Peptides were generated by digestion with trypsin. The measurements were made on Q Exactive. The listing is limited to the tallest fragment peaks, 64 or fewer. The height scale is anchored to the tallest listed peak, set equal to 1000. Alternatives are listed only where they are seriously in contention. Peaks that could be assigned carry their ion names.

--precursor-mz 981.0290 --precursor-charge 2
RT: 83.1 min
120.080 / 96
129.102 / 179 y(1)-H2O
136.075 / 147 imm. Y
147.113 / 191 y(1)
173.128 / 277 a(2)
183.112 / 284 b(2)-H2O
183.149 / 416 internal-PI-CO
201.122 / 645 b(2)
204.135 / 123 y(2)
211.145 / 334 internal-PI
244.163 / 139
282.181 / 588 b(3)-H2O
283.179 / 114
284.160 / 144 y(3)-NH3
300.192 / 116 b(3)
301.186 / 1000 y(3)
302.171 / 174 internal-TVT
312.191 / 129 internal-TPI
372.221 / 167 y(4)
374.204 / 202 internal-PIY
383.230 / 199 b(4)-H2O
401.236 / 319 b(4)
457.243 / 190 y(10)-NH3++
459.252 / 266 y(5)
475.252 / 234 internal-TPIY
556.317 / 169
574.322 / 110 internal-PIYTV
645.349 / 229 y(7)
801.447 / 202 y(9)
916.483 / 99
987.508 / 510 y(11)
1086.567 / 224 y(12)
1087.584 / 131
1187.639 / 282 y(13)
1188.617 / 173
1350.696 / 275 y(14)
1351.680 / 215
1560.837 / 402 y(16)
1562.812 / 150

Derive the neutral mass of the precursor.
1960.043 Da, found by subtracting 1.00728 from the m/z and multiplying the difference by 2.

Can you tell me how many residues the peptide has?
20 amino acid residues.

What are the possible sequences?
VTVTPIYTVGEGVSVSAPGK (very strong, 99%)

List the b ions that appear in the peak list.
b2, b3 and b4.

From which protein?
Collagen alpha-1(XIV) chain (Col14a1, A6HRH1), residues 804 to 823 (other genes whose proteins hold it: 1).

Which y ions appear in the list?
y1, y2, y3, y4, y5, y7, y9, y11, y12, y13, y14 and y16.

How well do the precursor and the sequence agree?
Referenced to the computed m/z of 981.0331, the error is -4.2 ppm.